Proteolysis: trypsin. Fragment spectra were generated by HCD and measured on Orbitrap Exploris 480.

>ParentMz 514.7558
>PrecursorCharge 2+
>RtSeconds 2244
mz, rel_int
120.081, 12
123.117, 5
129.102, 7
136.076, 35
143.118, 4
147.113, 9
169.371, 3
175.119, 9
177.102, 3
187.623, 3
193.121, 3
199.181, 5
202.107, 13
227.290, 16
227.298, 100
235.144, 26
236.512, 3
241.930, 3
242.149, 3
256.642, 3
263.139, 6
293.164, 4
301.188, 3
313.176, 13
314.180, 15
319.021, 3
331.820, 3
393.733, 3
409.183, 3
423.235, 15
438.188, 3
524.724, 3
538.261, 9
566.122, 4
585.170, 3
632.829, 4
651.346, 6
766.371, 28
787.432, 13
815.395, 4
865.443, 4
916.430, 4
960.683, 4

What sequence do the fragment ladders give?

Neutral precursor mass: 1027.497 Da, from m/z 514.7558 at charge 2+.

y ladder as read from the C-terminus, with water plus a proton (19.018) as the base:
y1 175.119: +156.101 = R
y3 423.235: +248.116 = a gap that may be F + T (this step gives no order)
y4 538.261: +115.026 = a mass that would fit D
y5 651.346: +113.085 = L/I
y6 766.371: +115.025 = D
y7 865.443: +99.072 = V
MH+ exceeds the last y ion by 163.06, corresponding to Y

These singly charged ions give only part of the sequence: YVDL<115.026><248.116>R. L is written for L/I.

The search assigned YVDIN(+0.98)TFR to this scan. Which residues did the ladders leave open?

115.026 Da is N(+0.98), whose residues add up to 115.027.
248.116 Da is TF, whose residues add up to 248.116.
Calculated mass 1027.497 Da; observed 1027.497 Da.

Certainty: 0.99
What each peak is: Imm-F 120.081; Imm-Y 136.076; y(1) 175.119; a(2) 235.144; b(2) 263.139; y(3) 423.235; y(4) 538.261; y(5) 651.346; y(6) 766.371; y(7) 865.443